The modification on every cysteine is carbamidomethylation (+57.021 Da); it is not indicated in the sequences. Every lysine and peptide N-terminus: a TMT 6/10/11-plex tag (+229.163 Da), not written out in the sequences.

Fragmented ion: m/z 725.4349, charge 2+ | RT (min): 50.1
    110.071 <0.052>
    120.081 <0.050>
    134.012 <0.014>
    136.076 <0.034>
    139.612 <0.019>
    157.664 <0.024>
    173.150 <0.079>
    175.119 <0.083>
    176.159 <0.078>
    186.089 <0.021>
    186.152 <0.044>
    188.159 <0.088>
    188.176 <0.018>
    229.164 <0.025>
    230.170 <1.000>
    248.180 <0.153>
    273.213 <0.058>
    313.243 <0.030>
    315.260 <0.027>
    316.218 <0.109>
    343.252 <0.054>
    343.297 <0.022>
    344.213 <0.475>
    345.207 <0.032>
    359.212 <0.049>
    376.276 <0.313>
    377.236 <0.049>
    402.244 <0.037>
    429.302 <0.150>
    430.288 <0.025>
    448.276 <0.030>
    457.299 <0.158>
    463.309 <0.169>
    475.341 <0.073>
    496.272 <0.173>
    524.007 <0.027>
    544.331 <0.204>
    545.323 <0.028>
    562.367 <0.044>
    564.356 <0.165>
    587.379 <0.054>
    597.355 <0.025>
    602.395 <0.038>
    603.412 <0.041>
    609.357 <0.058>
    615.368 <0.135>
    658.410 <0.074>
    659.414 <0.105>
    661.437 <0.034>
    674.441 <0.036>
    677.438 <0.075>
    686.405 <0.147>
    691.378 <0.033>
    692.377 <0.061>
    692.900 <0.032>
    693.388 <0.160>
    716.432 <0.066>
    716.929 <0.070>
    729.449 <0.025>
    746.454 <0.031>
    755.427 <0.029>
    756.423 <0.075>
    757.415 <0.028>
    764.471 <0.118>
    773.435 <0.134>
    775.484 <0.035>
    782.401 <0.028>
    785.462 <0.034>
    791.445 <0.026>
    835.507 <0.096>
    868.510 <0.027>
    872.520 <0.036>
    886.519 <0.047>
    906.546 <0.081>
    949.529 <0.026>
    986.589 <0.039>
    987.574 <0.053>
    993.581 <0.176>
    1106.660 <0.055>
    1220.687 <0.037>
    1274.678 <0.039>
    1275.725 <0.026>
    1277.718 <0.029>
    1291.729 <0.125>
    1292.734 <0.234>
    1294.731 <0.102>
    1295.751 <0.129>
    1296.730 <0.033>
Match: NISAASLTSK
Estimated confidence: 99%
Theoretical neutral mass: 1448.8604 Da; Bonds covered: 9 of 9; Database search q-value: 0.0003; Neutral mass: 1448.855 Da; Order taken from the database: none
Fragment annotation: 376.276 y1, 463.309 y2, 564.356 y3, 677.438 y4, 764.471 y5, 835.507 y6, 906.546 y7, 993.581 y8, 1106.660 y9, 344.213 b1, 457.299 b2, 544.331 b3, 615.368 b4, 686.405 b5, 773.435 b6, 886.519 b7, 987.574 b8, 746.454 y5-H2O, 545.323 y9-NH3(2+), 597.355 b4-H2O, 755.427 b6-H2O, 868.510 b7-H2O, 316.218 a1, 429.302 a2, 658.410 a5, 716.432 precursor-H2O(2+), 716.929 precursor-NH3(2+), 230.170 whole tag

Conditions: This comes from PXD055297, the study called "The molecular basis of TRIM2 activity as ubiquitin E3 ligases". The study covers Homo sapiens and Mus musculus. Sample conditions: method: TMT isobaric labelling, high pH reversed-phase fractionation, nanoLC-MS/MS DDA; fraction: fraction 3. Digestion was done with trypsin. The technique used to fragment the peptides was HCD.